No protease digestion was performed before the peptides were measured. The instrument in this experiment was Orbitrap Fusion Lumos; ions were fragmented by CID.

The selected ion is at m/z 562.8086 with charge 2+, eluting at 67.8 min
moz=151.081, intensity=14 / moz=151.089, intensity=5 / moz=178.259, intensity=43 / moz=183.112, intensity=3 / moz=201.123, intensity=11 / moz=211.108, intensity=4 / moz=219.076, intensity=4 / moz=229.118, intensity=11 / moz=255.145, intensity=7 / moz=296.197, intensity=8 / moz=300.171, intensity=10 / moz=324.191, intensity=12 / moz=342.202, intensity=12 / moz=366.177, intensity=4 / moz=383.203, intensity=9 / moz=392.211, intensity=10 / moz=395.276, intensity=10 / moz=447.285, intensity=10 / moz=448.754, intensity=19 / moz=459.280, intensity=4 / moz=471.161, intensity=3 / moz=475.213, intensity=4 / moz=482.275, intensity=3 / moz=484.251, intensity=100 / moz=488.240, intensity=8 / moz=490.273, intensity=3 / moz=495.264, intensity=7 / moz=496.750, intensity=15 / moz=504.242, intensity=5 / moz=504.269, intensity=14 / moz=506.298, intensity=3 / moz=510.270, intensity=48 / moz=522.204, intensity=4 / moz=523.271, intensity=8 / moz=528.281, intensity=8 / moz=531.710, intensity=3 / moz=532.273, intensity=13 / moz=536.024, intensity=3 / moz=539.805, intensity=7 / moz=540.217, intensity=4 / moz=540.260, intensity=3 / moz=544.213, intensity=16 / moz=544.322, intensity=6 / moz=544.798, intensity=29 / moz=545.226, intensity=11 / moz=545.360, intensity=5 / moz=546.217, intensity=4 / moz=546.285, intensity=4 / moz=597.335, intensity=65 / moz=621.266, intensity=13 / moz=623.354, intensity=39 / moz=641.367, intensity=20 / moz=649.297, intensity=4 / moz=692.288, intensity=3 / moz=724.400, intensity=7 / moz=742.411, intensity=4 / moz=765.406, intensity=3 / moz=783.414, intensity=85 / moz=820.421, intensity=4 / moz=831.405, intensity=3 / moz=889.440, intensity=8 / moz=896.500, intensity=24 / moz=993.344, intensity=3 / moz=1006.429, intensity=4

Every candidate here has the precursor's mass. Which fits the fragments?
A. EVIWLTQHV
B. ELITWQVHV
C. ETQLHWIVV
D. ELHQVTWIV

A, EVIWLTQHV. The counts of b and y ions that match are 14 for A, 3 for B, 1 for C and 1 for D.

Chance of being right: 99%
Peak identities: y2 at 255.145, y3 at 383.203, y4 at 484.251, y5 at 597.335, y6 at 783.414, y6++ at 392.211, y7 at 896.500, y7++ at 448.754, b2 at 229.118, b3 at 342.202, b4 at 528.281, b5 at 641.367, b6 at 742.411, b8++ at 504.269, y3-NH3 at 366.177, y6-H2O at 765.406, b2-H2O at 211.108, b3-H2O at 324.191, b4-H2O at 510.270, b5-H2O at 623.354, b6-H2O at 724.400, b8-H2O++ at 495.264, a2 at 201.123, int(IW) at 300.171